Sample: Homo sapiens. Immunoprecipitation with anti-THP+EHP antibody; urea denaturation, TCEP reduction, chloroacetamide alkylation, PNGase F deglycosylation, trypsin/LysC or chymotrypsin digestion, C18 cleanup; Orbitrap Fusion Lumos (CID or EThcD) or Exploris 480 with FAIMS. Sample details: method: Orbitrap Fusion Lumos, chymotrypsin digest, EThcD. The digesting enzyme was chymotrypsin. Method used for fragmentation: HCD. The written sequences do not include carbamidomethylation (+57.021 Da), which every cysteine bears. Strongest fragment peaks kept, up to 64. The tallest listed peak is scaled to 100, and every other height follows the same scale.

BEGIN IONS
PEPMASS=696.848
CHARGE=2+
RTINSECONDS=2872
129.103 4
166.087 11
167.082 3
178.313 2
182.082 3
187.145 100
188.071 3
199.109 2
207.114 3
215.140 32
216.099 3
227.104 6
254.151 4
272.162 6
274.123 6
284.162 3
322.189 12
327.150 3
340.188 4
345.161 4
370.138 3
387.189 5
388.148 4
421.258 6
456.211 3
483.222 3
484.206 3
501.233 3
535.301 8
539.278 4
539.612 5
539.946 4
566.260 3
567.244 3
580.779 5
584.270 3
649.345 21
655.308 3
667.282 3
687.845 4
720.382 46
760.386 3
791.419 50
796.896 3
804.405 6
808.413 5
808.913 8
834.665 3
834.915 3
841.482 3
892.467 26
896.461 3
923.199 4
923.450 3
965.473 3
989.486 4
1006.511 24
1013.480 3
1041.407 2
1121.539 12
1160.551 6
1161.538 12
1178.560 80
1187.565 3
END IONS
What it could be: {"TLGDNTAANNVRF": "confident, 99%"}
Modified residues: none; Elemental formula: C58H93N19O21; Theoretical neutral mass: 1391.6793 Da; Bonds covered: 11 of 12; Source protein: Vitelline membrane outer layer protein 1 homolog (VMO1, Q7Z5L0); Position in protein: 132-144; Species: Homo sapiens; Precursor neutral mass: 1391.681 Da; Cleavage: one end was not made by the enzyme; Residues the ladder does not order: T1-L2
Interpreted peaks: y1 (166.087) | y2 (322.189) | y3 (421.258) | y4 (535.301) | y5 (649.345) | y6 (720.382) | y7 (791.419) | y8 (892.467) | y9 (1006.511) | y10 (1121.539) | y11 (1178.560) | b2 (215.140) | b3 (272.162) | b4 (387.189) | b5 (501.233) | y9-NH3 (989.486) | y11-H2O (1160.551) | y11-NH3 (1161.538) | y11-H2O^2+ (580.779) | b3-H2O (254.151) | b5-H2O (483.222) | b5-NH3 (484.206) | b6-H2O (584.270) | b7-H2O (655.308) | a2 (187.145) | prec-H2O^2+ (687.845) | int(NT) (216.099) | int(GDNT) (388.148)